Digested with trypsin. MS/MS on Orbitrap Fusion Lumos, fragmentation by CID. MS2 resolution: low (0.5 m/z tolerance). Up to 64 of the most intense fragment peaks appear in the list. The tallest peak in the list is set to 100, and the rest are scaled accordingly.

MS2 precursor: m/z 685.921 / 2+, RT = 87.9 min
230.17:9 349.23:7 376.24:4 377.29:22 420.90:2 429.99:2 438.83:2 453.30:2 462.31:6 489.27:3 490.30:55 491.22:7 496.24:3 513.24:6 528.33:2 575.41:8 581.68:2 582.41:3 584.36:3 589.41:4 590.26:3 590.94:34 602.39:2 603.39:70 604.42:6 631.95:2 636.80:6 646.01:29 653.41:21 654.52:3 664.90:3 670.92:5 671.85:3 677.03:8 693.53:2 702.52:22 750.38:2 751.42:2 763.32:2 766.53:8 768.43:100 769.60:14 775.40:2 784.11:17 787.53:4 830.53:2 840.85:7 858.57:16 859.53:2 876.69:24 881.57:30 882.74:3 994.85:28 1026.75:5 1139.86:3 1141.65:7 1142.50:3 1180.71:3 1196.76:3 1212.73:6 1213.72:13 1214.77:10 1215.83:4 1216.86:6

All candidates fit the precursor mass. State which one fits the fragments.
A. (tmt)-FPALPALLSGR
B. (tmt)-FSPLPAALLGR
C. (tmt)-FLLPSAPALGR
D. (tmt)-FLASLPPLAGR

(tmt)-FLLPSAPALGR, option C. The matched b and y ions number 4 for A, 6 for B, 14 for C and 8 for D.

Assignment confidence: 99%
Peak labels:
584.36 y6
768.43 y8
881.57 y9
377.29 b1
490.30 b2
603.39 b3
787.53 b5
858.57 b6
1026.75 b8
1139.86 b9
1196.76 b10
496.24 y5-NH3
653.41 y7-H2O
750.38 y8-H2O
349.23 a1
462.31 a2
575.41 a3
677.03 precursor-H2O++
491.22 b2 M+1
604.42 b3 M+1
654.52 y7-H2O M+1
769.60 y8 M+1
859.53 b6 M+1
882.74 y9 M+1